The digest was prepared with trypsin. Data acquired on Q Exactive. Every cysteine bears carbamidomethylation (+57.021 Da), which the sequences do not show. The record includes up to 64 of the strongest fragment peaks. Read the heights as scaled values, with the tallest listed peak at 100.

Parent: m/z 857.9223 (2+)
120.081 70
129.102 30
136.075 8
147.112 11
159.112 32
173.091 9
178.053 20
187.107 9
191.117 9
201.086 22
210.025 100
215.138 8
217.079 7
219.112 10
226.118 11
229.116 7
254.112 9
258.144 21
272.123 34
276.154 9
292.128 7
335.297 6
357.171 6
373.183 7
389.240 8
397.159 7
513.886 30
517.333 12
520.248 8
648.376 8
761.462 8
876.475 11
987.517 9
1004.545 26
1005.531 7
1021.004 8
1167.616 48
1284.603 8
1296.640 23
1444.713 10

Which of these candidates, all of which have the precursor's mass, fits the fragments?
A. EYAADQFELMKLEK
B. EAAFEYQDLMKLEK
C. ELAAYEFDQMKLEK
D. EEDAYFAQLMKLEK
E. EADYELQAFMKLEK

EAAFEYQDLMKLEK, labeled B.

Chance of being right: 99%
Matched peaks: imm F (120.081), y1-H2O+ (129.102), imm Y (136.075), y1+ (147.112), a2+ (173.091), internal AF-CO (191.117), b2+ (201.086), internal AF (219.112), internal DL (229.116), b3-H2O+ (254.112), y2-H2O+ (258.144), b3+ (272.123), y2+ (276.154), internal YQ (292.128), y3+ (389.240), y4+ (517.333), y5+ (648.376), y6+ (761.462), y7+ (876.475), y8-NH3+ (987.517), y8+ (1004.545), y9+ (1167.616), y10+ (1296.640)